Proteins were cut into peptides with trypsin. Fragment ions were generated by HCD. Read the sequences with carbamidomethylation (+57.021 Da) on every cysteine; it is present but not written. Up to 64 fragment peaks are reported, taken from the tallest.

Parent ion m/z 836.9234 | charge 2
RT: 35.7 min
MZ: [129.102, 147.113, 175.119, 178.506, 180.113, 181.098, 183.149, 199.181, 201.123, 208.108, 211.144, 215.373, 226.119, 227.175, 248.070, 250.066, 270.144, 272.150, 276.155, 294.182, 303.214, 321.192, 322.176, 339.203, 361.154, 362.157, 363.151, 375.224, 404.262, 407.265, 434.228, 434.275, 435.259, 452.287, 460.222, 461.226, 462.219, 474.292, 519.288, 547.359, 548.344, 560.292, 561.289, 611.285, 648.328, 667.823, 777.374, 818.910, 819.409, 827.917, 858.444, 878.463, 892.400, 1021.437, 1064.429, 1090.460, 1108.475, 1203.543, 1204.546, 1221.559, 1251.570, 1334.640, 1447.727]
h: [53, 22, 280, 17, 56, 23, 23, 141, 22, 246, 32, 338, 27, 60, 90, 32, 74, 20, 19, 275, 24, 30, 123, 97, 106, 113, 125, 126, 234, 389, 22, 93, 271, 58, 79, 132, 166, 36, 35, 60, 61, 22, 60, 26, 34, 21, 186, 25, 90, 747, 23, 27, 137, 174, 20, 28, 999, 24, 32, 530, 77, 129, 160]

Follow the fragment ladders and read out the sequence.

The precursor is at m/z 836.9234, its charge is 2+, and its neutral mass is 1671.832 Da.

y ladder, starting at 19.018 for water plus a proton, read from the C-terminus:
y1 175.119: +156.101 = R
y2 303.214: +128.095 = K
y3 404.262: +101.048 = T
y4 519.288: +115.026 = D
y5 648.328: +129.040 = E
y6 777.374: +129.046 = E
y7 892.400: +115.026 = D
y8 1021.437: +129.037 = E
y9 1108.475: +87.038 = S
y10 1221.559: +113.084 = L/I
y11 1334.640: +113.081 = L/I
y12 1447.727: +113.087 = L/I
Delta mass, final y ion to intact peptide (MH+): 225.11 = a gap that could be P + Q

b ladder from the N-terminus, baseline proton = 1.007:
b2 226.119: +225.112 = a gap that could be P + Q
b3 339.203: +113.084 = L/I
b4 452.287: +113.084 = L/I

Putting the steps together: <225.112>LLLSEDEEDTKR. This is not a full sequence. L = Leu or Ile.

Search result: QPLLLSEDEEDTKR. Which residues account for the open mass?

QP weighs 225.111, for the gap of 225.112.
Its calculated mass is 1671.832 Da, and the precursor gives 1671.832.

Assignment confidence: 99%
Assigned peaks: 175.119 y1+, 183.149 int(PL-CO), 199.181 int(LL-CO), 201.123 int(LS), 208.108 b2-H2O+, 211.144 int(PL), 226.119 b2+, 227.175 int(LL), 303.214 y2+, 321.192 b3-H2O+, 322.176 b3-NH3+, 339.203 b3+, 404.262 y3+, 434.275 b4-H2O+, 435.259 b4-NH3+, 452.287 b4+, 519.288 y4+, 547.359 b5-H2O+, 548.344 b5-NH3+, 611.285 y10++, 648.328 y5+, 667.823 y11++, 777.374 y6+, 827.917 parent-H2O++, 878.463 b8-H2O+, 892.400 y7+, 1021.437 y8+, 1090.460 y9-H2O+, 1108.475 y9+, 1203.543 y10-H2O+, 1204.546 y10-H2O+ M+1, 1221.559 y10+, 1251.570 b11-H2O+, 1334.640 y11+, 1447.727 y12+